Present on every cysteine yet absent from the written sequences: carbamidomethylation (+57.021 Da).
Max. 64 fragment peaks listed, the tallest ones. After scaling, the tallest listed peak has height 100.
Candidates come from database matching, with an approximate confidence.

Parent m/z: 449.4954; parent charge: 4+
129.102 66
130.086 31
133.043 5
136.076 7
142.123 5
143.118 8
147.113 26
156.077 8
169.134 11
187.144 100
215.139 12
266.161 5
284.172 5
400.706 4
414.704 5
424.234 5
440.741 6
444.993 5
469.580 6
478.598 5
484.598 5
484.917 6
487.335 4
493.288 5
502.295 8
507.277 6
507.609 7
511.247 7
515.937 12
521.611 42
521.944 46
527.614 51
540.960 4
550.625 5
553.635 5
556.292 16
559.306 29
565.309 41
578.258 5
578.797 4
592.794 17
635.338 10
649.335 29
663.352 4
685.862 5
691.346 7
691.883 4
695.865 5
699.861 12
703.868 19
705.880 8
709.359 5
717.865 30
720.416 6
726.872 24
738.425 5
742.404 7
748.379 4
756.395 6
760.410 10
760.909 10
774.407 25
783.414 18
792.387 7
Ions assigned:
y1	147.113
y2	284.172
y8²⁺	502.295
y11³⁺	484.598
y12³⁺	527.614
y13³⁺	565.309
y13⁴⁺	424.234
b2	215.139
b5	663.352
b6	792.387
b10²⁺	635.338
b11²⁺	699.861
b12²⁺	756.395
y1-H2O	129.102
y1-NH3	130.086
y2-H2O	266.161
y8-H2O²⁺	493.288
b11-NH3²⁺	691.346
a2	187.144
precursor-H2O⁴⁺	444.993
int ERYE	578.258
imm(Y)	136.076
Peptide candidates:
1. TLERYEHALREIHK - near certain
Mass error: -0.7 ppm | Matched intensity: 46% | Bonds covered: 9 of 13 | Measured neutral mass: 1793.952 Da | Order not fixed by the main ion series: R4-Y5, H7-R10

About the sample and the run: Proteolysis: trypsin. The instrument in this experiment was Orbitrap Exploris 480; ions were fragmented by HCD.